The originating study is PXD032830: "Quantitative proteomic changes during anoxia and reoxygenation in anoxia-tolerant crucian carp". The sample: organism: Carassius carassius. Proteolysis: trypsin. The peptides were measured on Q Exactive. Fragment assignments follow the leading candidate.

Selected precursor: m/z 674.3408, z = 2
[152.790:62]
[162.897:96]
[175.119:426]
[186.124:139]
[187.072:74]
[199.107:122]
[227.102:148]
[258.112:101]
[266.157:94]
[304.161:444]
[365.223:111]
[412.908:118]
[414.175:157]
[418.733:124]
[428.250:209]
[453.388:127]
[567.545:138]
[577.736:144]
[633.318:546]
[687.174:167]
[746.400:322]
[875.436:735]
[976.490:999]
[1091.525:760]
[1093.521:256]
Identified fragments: y1 = 175.119, int GK = 186.124, y2 = 304.161, y5 = 633.318, y6 = 746.400, y7 = 875.436, y8 = 976.490, y9 = 1091.525
Matches:
* AGKDTELTVEER (99%)
Formula: C55H94N16O23; Monoisotopic mass: 1346.6678 Da; Explained intensity: 66%; Bonds covered: 7 of 11; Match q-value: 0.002; Precursor neutral mass: 1346.667 Da; Peptide ends: one end was not made by the enzyme; Order not shown by the fragments: A1-K3, T8-E10